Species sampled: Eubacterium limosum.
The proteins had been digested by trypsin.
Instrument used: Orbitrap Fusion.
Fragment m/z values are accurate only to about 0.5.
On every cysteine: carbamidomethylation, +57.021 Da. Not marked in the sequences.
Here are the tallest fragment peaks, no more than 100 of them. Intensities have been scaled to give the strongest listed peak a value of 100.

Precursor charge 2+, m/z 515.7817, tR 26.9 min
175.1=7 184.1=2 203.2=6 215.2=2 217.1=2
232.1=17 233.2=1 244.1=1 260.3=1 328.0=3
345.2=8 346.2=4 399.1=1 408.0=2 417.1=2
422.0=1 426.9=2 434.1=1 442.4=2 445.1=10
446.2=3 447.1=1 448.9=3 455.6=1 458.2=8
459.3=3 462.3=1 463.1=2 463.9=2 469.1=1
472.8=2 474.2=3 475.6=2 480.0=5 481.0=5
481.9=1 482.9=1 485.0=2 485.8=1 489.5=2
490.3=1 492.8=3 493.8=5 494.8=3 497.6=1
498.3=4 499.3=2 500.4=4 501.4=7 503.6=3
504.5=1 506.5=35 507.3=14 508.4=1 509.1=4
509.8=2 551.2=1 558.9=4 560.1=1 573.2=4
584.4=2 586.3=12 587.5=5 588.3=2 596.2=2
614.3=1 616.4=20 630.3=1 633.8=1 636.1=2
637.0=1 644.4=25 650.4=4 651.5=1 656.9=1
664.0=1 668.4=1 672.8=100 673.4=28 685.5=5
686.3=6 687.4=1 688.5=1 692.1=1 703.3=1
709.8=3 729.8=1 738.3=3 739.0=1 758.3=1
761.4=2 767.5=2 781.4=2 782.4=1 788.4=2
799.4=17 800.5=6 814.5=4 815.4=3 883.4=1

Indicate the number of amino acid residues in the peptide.
Length: 9 residues.

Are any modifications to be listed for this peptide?
No, nothing to report.

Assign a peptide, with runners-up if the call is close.
DTEVQILGR
Certainty: almost certain

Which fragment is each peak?
precursor-H2O^2+ 506.5, b7 799.4, y2 232.1, y5 586.3, b4 445.1, y3 345.2, y1 175.1, b6 686.3, b7 isotope 800.5, y5 isotope 587.5, y6 685.5, y7 814.5, b5 573.2, b4 isotope 446.2, y7 isotope 815.4, b6 isotope 687.4

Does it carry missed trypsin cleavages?
Missed cleavages: none.

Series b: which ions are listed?
b4, b5, b6 and b7.

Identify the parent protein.
LexA repressor (lexA, A0AAC9QWZ5), residues 197 to 205; the same sequence is also encoded elsewhere (other genes: 1).

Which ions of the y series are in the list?
y1, y2, y3, y5, y6 and y7.